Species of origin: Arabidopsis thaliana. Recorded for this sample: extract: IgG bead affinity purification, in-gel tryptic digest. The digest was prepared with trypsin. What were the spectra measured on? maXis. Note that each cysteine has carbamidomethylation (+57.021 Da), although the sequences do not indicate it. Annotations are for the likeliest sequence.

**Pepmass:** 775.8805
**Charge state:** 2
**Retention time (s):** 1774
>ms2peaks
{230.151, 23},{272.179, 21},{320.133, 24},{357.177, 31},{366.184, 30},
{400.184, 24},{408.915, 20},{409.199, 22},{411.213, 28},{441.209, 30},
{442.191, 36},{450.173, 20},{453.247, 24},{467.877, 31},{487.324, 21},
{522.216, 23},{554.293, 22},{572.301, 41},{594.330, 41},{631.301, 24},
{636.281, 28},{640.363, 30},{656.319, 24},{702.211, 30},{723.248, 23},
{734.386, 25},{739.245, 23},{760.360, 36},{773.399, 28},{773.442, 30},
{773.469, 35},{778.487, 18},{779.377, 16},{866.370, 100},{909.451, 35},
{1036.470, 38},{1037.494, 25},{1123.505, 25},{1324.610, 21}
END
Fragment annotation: 636.28 = y6; 866.37 = y8 +TE; 1036.47 = y10 +GI; 1123.51 = y11 +S; 572.30 = b6; 554.29 = b6-H2O
Proposed peptide: LLNSSGITESGESEK (probable)
Modifications: none | Mass error: -0.5 ppm | Explained intensity: 23% | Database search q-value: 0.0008 | Observed mass: 1549.746 Da